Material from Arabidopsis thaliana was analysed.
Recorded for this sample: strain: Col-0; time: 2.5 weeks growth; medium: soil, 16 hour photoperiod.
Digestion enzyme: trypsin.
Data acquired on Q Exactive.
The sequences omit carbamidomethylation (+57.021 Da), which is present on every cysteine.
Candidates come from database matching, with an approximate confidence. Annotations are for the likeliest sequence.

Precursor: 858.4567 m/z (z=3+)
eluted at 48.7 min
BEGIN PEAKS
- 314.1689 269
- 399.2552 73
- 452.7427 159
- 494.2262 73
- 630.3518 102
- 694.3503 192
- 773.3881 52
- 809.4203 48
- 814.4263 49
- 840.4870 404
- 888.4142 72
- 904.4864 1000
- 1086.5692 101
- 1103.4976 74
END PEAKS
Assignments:
  904.49 y8
  840.49 y8-CH4SO
  314.17 b3
  694.35 y6
  452.74 y8++
  630.35 y11++
  1086.57 b10
  494.23 y4
Top candidate: VVDIPNSM(ox)TILDELLPISIEM(ox)AK
Estimated confidence: fairly high, 90%
Mods: oxidation on M8 and oxidation on M21
Elemental formula: C113H193N25O38S2
Monoisotopic mass: 2572.3380 Da
Bond coverage: 6 of 22
Precursor neutral mass: 2572.348 Da